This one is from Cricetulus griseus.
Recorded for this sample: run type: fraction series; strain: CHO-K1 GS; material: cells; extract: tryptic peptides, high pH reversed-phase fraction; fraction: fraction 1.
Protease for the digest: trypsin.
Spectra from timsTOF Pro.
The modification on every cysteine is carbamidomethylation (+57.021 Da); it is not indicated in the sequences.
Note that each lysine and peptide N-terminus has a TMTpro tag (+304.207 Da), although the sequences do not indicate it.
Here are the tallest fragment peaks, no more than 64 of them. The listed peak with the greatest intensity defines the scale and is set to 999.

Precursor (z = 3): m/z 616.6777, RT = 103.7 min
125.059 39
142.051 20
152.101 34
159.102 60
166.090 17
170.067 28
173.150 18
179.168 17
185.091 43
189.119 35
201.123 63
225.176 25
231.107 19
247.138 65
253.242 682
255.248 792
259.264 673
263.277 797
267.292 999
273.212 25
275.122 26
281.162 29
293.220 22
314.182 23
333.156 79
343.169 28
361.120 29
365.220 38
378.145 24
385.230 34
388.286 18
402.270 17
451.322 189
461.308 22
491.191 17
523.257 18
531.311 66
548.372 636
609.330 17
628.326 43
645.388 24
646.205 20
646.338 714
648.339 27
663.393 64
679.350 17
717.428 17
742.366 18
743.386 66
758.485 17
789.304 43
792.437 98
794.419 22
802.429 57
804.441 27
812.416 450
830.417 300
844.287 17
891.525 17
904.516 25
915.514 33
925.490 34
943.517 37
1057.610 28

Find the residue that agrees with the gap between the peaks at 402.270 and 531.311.
Spacing 129.041 -> glutamate (E), residue mass 129.043.

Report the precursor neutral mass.
M = (m/z − 1.00728) × 3 = 1847.011 Da.

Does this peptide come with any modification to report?
No reportable modification.

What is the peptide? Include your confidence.
PEDPSLLEDPK 0.99

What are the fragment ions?
- y1, 451.322
- y2, 548.372
- y3, 663.393
- y4, 792.437
- b1, 402.270
- b2, 531.311
- b3, 646.338
- b4, 743.386
- b5, 830.417
- b6, 943.517
- y3-H2O, 645.388
- b3-H2O, 628.326
- b5-H2O, 812.416
- b6-H2O, 925.490
- a5, 802.429
- a6, 915.514

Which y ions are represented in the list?
y1, y2, y3 and y4.

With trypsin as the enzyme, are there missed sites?
No missed cleavages.